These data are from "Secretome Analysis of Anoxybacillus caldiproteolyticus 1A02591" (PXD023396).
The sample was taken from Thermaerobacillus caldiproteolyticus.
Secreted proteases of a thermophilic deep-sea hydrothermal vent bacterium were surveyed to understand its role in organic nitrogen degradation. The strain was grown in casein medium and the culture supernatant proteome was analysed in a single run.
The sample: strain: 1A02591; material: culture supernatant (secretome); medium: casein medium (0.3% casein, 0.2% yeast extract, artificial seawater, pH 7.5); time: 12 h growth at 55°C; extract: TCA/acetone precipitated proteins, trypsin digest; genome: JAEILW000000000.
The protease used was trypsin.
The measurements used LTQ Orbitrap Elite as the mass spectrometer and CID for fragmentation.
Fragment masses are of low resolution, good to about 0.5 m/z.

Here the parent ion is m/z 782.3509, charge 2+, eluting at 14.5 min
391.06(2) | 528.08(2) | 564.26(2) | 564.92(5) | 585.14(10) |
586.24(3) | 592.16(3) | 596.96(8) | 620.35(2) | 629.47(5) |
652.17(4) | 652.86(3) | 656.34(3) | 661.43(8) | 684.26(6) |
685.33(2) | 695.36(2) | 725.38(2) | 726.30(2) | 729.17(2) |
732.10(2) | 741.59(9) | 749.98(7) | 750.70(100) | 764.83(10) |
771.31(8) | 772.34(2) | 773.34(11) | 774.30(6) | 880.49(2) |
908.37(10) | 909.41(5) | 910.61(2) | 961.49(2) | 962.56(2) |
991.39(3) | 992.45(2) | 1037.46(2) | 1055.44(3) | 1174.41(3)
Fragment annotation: y3 = 391.06; y5 = 585.14; y6 = 684.26; y7 = 771.31; y8 = 908.37; y9 = 1055.44; y10++ = 596.96; y11++ = 661.43; b5 = 656.34; y10-H2O = 1174.41; precursor-H2O++ = 773.34; y5 isotope = 586.24; y6 isotope = 685.33; y7 isotope = 772.34; y8 isotope = 909.41
Sequence: IEEHM[+15.9949]HSVGHSER (near certain)
Modified residues: oxidation on M5 | Elemental formula: C63H98N22O23S | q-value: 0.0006 | Protein match: Valine--tRNA ligase (valS, A0A7V9Z428) | Taxon: Thermaerobacillus caldiproteolyticus | Precursor neutral mass: 1562.687 Da